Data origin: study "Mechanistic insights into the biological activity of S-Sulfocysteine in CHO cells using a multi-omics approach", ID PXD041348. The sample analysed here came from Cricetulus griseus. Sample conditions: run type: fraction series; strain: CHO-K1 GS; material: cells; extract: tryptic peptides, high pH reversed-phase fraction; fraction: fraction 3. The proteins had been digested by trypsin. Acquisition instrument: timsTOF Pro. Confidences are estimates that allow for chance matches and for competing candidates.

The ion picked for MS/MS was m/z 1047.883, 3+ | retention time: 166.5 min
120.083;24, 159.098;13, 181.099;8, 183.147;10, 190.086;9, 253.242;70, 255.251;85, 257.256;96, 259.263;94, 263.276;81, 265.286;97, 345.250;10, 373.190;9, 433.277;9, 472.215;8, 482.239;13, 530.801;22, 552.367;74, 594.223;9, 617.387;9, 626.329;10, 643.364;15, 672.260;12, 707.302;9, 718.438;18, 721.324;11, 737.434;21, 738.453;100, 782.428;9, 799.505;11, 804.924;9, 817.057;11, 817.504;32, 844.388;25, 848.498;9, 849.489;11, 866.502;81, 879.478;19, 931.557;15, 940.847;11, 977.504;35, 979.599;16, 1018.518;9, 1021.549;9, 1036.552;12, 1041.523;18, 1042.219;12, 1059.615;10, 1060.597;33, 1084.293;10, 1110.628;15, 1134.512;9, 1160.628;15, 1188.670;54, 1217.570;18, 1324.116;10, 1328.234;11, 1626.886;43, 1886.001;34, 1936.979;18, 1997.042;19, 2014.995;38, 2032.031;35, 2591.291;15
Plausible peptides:
* [+304.2071]-QLATVNEQPLGNGFEEMIQWTK[+304.2071]	99%
Modified residues: a TMTpro tag on the N-terminus and a TMTpro tag on K22 | Chemical formula: C128[13C]14H223N31[15N]4O42S | Bonds covered: 13 of 21 | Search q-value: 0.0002 | Precursor neutral mass: 3140.627 Da | Residues whose order the peaks leave open: L2-A3, P9-G13, F14-E16, T21-K22
Matched peaks:
- y2, 552.367
- y3, 738.453
- y4, 866.502
- y5, 979.599
- y6, 1110.628
- y14²⁺, 977.504
- y15²⁺, 1041.523
- b1, 433.277
- b3, 617.387
- b4, 718.438
- b5, 817.504
- b6, 931.557
- b7, 1060.597
- b8, 1188.670
- b13, 1626.886
- b16, 2032.031
- y4-H2O, 848.498
- y4-NH3, 849.489
- y14-NH3, 1936.979
- b5-H2O, 799.505
- b16-NH3, 2014.995
- prec-NH3³⁺, 1042.219
- int. MIQ, 373.190
- F immonium, 120.083